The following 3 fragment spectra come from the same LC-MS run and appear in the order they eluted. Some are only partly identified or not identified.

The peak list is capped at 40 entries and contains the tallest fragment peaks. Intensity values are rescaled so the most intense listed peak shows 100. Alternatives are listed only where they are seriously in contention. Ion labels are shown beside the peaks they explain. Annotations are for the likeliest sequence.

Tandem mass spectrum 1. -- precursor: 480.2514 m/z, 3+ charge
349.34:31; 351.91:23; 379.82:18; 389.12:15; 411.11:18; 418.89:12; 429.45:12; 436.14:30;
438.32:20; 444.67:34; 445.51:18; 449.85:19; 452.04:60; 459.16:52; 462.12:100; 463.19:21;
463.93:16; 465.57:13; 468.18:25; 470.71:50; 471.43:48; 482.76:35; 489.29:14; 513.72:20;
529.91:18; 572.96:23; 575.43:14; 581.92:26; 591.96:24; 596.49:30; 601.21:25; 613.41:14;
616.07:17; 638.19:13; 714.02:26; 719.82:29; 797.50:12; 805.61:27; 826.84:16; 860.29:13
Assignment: unknown

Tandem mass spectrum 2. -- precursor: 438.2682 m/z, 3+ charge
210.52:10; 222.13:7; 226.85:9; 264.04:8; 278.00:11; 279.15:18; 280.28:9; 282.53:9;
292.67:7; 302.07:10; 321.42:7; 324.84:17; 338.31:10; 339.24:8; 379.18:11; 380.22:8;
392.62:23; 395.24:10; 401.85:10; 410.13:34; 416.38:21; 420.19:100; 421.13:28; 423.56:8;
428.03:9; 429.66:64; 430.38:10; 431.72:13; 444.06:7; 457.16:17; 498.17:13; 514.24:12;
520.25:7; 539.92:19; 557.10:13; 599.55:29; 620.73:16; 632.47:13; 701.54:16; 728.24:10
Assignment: no reliable match

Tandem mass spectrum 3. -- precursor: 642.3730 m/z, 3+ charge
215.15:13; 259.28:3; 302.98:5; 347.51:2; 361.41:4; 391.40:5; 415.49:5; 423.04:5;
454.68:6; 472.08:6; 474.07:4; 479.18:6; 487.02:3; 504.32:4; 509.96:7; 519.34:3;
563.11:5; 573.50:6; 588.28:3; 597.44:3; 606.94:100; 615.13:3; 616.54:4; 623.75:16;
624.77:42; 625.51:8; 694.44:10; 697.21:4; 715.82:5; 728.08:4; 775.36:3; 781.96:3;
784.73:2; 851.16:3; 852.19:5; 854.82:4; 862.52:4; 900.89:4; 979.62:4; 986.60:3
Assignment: no confident match

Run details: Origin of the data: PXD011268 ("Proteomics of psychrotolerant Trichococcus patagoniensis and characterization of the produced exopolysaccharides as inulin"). The sample was sourced from Trichococcus patagoniensis. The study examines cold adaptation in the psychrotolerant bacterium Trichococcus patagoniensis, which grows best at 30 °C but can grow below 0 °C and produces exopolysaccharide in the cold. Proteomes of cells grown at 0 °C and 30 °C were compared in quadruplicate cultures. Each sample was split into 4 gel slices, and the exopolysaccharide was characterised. Recorded for this sample: strain: DSM 18806T; material: cells; treatment: growth at 0 °C; extract: French press lysate, in-gel tryptic digest; fraction: gel slice d. The digestion used trypsin. These are CID spectra acquired on LTQ Orbitrap. Fragment tolerance: 0.5 m/z.